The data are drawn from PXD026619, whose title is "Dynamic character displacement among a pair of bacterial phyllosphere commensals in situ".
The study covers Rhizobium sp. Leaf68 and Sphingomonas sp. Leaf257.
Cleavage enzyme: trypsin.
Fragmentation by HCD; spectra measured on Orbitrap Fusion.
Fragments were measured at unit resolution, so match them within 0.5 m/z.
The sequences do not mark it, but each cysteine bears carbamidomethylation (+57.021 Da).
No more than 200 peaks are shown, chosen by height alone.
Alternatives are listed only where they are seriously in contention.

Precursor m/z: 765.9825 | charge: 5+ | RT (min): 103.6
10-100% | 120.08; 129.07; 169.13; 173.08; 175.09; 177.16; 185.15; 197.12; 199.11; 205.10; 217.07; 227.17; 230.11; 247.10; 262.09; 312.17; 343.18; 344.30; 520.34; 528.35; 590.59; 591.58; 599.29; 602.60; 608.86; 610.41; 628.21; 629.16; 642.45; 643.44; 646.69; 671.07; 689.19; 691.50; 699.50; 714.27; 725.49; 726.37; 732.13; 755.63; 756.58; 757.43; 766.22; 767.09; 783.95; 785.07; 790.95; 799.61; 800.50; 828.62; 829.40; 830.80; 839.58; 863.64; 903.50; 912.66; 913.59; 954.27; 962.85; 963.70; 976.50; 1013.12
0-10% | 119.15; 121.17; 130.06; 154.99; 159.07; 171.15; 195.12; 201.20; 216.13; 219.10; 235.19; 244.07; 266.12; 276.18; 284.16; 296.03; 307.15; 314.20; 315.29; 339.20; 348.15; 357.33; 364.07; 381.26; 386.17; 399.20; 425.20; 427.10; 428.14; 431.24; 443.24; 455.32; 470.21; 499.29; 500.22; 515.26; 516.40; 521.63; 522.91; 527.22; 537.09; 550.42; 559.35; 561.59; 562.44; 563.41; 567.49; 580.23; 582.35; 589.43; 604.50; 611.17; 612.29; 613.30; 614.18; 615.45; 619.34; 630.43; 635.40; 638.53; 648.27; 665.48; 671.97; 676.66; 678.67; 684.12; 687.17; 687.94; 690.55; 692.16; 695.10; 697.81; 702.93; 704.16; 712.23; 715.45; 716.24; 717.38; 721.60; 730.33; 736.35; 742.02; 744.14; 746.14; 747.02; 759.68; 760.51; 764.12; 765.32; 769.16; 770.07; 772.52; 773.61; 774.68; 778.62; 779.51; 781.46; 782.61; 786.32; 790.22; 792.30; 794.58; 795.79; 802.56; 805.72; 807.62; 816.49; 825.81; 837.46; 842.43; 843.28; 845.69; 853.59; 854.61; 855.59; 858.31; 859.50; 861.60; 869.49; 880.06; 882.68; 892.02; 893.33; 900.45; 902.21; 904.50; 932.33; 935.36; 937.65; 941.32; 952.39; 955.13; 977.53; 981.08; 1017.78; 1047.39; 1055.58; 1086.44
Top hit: GFGFFQSKPASAFSPVFVTPESLGDWWQDGKLHR
Probability correct: 99%
PTMs: none | Theoretical neutral mass: 3824.8740 Da | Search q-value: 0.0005 | Measured neutral mass: 3824.876 Da | Order not fixed by the main ion series: G1-F2, F4-V16, F17-T19, P20-E21, S22-L23, G24-W27, G30-K31
Fragment assignments: y15²⁺ (912.66) | Imm-F (120.08) | y13²⁺ (799.61) | y11²⁺ (699.50) | a2 (177.16) | y6 (725.49) | b16²⁺ (828.62) | y5 (610.41) | b2 (205.10) | y2 (312.17) | y1 (175.09) | b3 (262.09) | Imm-W (159.07) | y7 (853.59) | y3 (425.20)